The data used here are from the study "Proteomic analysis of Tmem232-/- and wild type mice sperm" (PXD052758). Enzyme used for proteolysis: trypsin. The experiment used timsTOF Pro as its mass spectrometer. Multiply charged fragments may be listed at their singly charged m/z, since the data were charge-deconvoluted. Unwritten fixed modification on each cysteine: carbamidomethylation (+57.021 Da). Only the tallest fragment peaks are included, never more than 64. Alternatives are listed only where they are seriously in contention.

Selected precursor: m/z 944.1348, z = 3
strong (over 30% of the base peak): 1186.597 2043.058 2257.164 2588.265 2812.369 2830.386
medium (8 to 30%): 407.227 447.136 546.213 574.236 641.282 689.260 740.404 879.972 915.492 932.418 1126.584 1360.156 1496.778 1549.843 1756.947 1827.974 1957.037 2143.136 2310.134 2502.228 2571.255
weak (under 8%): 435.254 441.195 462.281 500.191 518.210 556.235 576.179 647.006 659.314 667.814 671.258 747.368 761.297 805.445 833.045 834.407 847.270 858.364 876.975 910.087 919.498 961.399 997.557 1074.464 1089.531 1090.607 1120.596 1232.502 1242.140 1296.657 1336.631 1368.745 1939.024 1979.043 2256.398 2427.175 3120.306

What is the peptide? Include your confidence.
LESEDDVSQAFLEAVAEEKPHVKPY, very high

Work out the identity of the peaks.
407.227,y3+
441.195,b4-H2O+
447.136,int SEDD
462.281,int KPHV
556.235,b5-H2O+
574.236,b5+
671.258,b6-H2O+
689.260,b6+
740.404,y6+
805.445,y14++
997.557,y8+
1074.464,b10+
1126.584,y9+
1186.597,y21++
1496.778,y13+
1756.947,y15+
1827.974,y16+
1939.024,y17-NH3+
2043.058,y18+
2257.164,y20+
2571.255,y23-NH3+
2588.265,y23+
2830.386,precursor+